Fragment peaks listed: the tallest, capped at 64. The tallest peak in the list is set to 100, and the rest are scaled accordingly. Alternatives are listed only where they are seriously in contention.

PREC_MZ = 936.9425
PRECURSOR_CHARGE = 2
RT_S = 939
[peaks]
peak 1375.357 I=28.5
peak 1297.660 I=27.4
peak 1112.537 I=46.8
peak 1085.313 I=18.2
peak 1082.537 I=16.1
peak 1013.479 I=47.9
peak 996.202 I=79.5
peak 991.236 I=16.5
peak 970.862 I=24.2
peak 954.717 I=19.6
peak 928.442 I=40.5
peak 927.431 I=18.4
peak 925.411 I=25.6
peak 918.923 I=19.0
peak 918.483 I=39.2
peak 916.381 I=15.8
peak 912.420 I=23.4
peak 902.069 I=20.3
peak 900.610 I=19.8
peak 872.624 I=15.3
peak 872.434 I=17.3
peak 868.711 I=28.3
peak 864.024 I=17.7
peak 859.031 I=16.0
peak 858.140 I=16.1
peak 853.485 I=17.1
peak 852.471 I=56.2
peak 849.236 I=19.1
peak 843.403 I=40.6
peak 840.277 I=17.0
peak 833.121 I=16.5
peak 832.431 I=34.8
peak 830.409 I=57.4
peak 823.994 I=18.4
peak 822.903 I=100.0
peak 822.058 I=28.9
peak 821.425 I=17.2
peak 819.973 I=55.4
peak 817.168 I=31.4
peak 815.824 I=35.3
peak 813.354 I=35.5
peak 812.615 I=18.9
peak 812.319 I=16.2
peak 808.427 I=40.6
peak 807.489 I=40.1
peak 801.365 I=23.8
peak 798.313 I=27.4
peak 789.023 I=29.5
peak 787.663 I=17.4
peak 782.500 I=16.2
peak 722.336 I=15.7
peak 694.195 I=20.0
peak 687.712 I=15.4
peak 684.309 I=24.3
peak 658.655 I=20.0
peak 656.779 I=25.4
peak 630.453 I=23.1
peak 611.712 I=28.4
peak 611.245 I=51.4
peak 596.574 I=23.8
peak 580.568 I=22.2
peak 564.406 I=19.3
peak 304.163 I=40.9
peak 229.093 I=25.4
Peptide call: NNPSYK[+57.0215]VTVEGHADER
Confidence in the match: 0.90
Mods: carbamidomethylation on K6
Calculated mass: 1871.8762 Da
Matched intensity: 25%
Observed mass: 1871.870 Da
Labelled peaks: 229.093 (b2), 304.163 (y2), 684.309 (y6), 813.354 (y7), 822.903 (y14^2), 843.403 (b7-NH3), 912.420 (y8), 928.442 (precursor-NH3^2), 1013.479 (y9), 1112.537 (y10), 1297.660 (y11)

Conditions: Digestion of the proteins employed trypsin. For these measurements the instrument was LTQ Orbitrap Elite and fragmentation was done by HCD.